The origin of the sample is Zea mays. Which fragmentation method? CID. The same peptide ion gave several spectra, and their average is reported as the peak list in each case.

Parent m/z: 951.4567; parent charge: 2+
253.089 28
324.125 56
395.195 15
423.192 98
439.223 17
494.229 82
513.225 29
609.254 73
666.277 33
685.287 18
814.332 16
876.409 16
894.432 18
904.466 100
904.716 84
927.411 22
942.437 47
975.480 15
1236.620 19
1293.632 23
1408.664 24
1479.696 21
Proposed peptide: DHAVAN(+0.98)GPIVLEMDTYR (prob. 0.99)
Monoisotopic mass: 1900.8989 Da
Share of listed intensity explained: 73%
Order taken from the database: D1-H2, P8-I9, M13-D14, T15-R17
Peaks accounted for: 439.223 is y(3) | 685.287 is y(5) | 814.332 is y(6) | 927.411 is y(7) | 1236.620 is y(10) | 1293.632 is y(11) | 1408.664 is y(12) | 1479.696 is y(13) | 253.089 is b(2) | 324.125 is b(3) | 423.192 is b(4) | 494.229 is b(5) | 609.254 is b(6) | 666.277 is b(7) | 876.409 is b(9) | 975.480 is b(10) | 395.195 is a(4) | 942.437 is precursor-H2O++